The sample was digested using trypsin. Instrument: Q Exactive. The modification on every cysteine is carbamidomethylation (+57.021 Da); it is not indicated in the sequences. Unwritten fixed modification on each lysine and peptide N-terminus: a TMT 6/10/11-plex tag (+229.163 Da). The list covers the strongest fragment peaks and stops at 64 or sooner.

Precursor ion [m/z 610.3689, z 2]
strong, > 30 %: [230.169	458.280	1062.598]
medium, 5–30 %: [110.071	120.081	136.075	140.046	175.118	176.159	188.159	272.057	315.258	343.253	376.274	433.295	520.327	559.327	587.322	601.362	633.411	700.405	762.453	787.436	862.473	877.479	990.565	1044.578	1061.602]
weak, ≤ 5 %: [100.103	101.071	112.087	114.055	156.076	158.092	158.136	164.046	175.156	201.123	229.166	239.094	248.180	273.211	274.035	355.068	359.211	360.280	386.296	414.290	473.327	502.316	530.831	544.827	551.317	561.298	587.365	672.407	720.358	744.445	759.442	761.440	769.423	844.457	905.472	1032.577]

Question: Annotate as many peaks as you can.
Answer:
whole tag: 230.169
y1: 376.274
y2: 433.295
b2: 458.280
y3-18: 502.316
y3: 520.327
a3: 559.327
b3: 587.322
prec-18^2: 601.362
y4: 633.411
a4: 672.407
b4: 700.405
y5-18: 744.445
a5: 759.442
y5: 762.453
b5-18: 769.423
b5: 787.436
b6: 844.457

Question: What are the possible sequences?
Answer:
  VEEISGK [0.98]

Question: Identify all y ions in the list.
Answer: y1, y2, y3, y4 and y5.